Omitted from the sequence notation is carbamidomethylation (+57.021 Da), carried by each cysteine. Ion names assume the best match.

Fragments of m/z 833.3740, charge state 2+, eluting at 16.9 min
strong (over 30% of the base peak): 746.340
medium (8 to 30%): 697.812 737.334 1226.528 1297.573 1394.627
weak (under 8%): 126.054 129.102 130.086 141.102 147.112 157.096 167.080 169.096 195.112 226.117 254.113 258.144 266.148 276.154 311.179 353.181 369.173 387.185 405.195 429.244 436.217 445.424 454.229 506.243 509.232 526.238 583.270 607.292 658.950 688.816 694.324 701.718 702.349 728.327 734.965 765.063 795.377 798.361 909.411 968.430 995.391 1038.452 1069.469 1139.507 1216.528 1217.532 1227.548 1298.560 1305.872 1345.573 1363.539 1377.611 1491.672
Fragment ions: 147.112 (y1 +K), 276.154 (y2 +E), 405.195 (y3 +E), 506.243 (y4 +T), 607.292 (y5 +T), 694.324 (y6 +S), 795.377 (y7 +T), 909.411 (y8 +N), 1139.507 (y10 +SE[+14.0157]), 1226.528 (y11 +S), 1297.573 (y12 +A), 1394.627 (y13 +P), 697.812 (y13^2), 1491.672 (y14 +P), 746.340 (y14^2), 369.173 (b4), 129.102 (y1-H2O), 130.086 (y1-NH3), 258.144 (y2-H2O), 387.185 (y3-H2O), 1377.611 (y13-NH3), 688.816 (y13-H2O^2), 737.334 (y14-H2O^2), 254.113 (b3-H2O), 509.232 (b6-H2O), 141.102 (int PA-CO), 169.096 (int PA), 195.112 (int PP), 266.148 (int PPA), 353.181 (int SPPA), 583.270 (int PPASSE[+14.0157])
Candidate peptides:
  SSPPASSE[+14.0157]NTSTTEEK: 55%

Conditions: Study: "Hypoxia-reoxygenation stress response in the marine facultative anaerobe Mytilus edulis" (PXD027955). Sample: Mytilus edulis. Conditions of this sample: material: digestive gland mitochondria; extract: phosphoprotein enrichment; treatment: hypoxia-reoxygenation (10 min anoxia, 15 min reoxygenation). Enzyme: trypsin. Spectra were acquired on Q Exactive.